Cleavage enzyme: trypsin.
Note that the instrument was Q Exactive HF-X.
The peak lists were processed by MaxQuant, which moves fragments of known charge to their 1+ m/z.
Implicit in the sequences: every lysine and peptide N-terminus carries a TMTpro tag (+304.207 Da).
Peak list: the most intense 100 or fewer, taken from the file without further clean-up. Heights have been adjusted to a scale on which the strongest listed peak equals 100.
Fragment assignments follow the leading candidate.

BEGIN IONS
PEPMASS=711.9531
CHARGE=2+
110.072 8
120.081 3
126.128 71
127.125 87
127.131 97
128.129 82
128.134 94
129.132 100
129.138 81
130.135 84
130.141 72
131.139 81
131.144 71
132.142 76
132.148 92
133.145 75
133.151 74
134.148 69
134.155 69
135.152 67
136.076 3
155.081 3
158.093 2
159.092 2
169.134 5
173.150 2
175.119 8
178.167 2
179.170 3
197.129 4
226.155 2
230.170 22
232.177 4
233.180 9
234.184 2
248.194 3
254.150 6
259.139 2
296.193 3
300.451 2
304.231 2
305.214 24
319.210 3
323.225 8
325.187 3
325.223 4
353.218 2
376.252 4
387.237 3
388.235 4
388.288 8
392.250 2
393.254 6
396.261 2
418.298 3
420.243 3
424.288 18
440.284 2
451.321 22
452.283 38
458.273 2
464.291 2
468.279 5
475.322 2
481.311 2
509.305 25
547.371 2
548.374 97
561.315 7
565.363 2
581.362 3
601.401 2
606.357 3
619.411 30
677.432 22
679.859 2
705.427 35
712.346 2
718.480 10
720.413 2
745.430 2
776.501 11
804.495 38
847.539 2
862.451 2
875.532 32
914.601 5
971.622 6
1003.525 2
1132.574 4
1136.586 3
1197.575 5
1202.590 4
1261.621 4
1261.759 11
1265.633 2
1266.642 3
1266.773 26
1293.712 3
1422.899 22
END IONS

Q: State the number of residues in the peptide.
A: 8 residues.

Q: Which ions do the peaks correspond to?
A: 451.321 (y1 +K); 548.374 (y2 +P); 619.411 (y3 +A); 718.480 (y4 +V); 914.601 (y6 +PV); 971.622 (y7 +G); 452.283 (b1 +F); 509.305 (b2 +G); 606.357 (b3 +P); 705.427 (b4 +V); 804.495 (b5 +V); 875.532 (b6 +A); 601.401 (y3-18); 424.288 (a1); 481.311 (a2); 677.432 (a4); 776.501 (a5); 847.539 (a6); 1422.899 (prec); 155.081 (int(GP)); 169.134 (int(PV-28)); 197.129 (int(PV)); 254.150 (int(GPV)); 353.218 (int(GPVV)); 464.291 (int(PVVAP)); 120.081 (imm(F)); 305.214 (tag ion); 126.128 (tag reporter); 127.125 (tag reporter); 127.131 (tag reporter); 128.129 (tag reporter); 128.134 (tag reporter); 129.132 (tag reporter); 129.138 (tag reporter); 130.135 (tag reporter); 130.141 (tag reporter); 131.139 (tag reporter); 131.144 (tag reporter); 132.142 (tag reporter); 132.148 (tag reporter); 133.145 (tag reporter); 133.151 (tag reporter); 134.148 (tag reporter); 134.155 (tag reporter); 135.152 (tag reporter)

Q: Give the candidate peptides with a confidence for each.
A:
#1 FGPVVAPK (secure, 99%)

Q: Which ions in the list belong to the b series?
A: b1, b2, b3, b4, b5 and b6.

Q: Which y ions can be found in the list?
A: y1, y2, y3, y4, y6 and y7.

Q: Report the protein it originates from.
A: Zyxin (ZYX, Q15942), residues 26 to 33.